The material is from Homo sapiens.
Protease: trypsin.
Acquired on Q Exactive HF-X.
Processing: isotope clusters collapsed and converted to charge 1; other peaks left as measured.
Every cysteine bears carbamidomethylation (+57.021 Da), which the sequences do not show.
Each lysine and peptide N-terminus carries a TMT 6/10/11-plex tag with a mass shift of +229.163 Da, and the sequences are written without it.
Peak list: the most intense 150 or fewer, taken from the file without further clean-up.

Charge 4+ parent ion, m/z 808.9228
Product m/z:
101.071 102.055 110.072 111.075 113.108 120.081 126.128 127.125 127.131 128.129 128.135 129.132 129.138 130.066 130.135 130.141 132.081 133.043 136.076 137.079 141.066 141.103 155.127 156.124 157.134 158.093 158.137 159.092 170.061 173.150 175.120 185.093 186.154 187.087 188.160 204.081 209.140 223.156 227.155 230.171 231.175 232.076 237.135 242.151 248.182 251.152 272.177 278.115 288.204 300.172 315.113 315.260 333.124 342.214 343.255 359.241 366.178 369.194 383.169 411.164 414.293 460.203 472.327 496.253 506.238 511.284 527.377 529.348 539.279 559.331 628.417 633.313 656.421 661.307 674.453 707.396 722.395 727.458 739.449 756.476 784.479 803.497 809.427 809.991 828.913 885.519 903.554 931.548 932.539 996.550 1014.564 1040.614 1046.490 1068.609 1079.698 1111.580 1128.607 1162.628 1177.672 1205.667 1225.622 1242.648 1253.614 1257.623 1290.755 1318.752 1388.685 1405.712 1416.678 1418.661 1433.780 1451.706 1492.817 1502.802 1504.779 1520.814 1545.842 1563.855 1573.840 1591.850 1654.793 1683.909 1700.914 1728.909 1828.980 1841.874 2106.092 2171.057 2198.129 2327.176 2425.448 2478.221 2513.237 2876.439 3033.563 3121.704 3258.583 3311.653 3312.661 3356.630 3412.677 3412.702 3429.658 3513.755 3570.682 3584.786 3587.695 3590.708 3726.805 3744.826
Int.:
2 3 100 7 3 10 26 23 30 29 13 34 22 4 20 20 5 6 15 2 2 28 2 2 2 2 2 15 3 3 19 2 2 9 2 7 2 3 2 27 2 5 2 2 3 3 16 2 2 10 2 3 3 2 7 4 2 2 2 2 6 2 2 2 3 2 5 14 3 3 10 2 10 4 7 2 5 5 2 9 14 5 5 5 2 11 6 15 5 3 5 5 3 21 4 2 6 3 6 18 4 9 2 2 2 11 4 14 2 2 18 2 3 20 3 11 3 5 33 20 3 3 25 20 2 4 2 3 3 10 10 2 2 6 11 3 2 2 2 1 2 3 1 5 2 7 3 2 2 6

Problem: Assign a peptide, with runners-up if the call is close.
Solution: LAIEAGFHHIDSAHVYNNEEQVGLAIR 99%

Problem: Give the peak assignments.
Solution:
| m/z | ion |
|---|---|
| 175.120 | y1 +R |
| 288.204 | y2 +I |
| 359.241 | y3 +A |
| 472.327 | y4 +L |
| 529.348 | y5 +G |
| 628.417 | y6 +V |
| 756.476 | y7 +Q |
| 885.519 | y8 +E |
| 1014.564 | y9 +E |
| 1128.607 | y10 +N |
| 1242.648 | y11 +N |
| 1405.712 | y12 +Y |
| 1504.779 | y13 +V |
| 1253.614 | y22 2+ |
| 343.255 | b1 +L |
| 414.293 | b2 +A |
| 527.377 | b3 +I |
| 656.421 | b4 +E |
| 727.458 | b5 +A |
| 784.479 | b6 +G |
| 931.548 | b7 +F |
| 1068.609 | b8 +H |
| 1205.667 | b9 +H |
| 1318.752 | b10 +I |
| 1433.780 | b11 +D |
| 1520.814 | b12 +S |
| 1591.850 | b13 +A |
| 1728.909 | b14 +H |
| 158.093 | y1-NH3 |
| 342.214 | y3-NH3 |
| 739.449 | y7-NH3 |
| 996.550 | y9-H2O |
| 1111.580 | y10-NH3 |
| 1225.622 | y11-NH3 |
| 1388.685 | y12-NH3 |
| 1502.802 | b12-H2O |
| 1573.840 | b13-H2O |
| 315.260 | a1 |
| 903.554 | a7 |
| 1040.614 | a8 |
| 1177.672 | a9 |
| 1290.755 | a10 |
| 1492.817 | a12 |
| 1563.855 | a13 |
| 1700.914 | a14 |
| 209.140 | HV-CO internal |
| 223.156 | HI-CO internal |
| 237.135 | HV internal |
| 242.151 | GLA internal |
| 251.152 | HI internal |
| 278.115 | YN internal |
| 366.178 | HID internal |
| 411.164 | DSAH internal |
| 101.071 | immonium Q |
| 102.055 | immonium E |
| 110.072 | immonium H |
| 120.081 | immonium F |
| 136.076 | immonium Y |
| 230.171 | intact tag |
| 126.128 | tag reporter |
| 127.125 | tag reporter |
| 127.131 | tag reporter |
| 128.129 | tag reporter |
| 128.135 | tag reporter |
| 129.132 | tag reporter |
| 129.138 | tag reporter |
| 130.135 | tag reporter |
| 130.141 | tag reporter |
| 111.075 | immonium H iso1 |
| 137.079 | immonium Y iso1 |
| 231.175 | intact tag iso1 |

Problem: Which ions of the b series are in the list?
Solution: b1, b2, b3, b4, b5, b6, b7, b8, b9, b10, b11, b12, b13 and b14.

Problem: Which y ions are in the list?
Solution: y1, y2, y3, y4, y5, y6, y7, y8, y9, y10, y11, y12, y13 and y22.

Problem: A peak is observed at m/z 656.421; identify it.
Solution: m/z 656.421 represents b4, namely the first 4 residues (LAIE), charge 1+.

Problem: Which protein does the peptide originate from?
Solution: Aldo-keto reductase family 1 member C2 (AKR1C2, P52895), residues 40 to 66.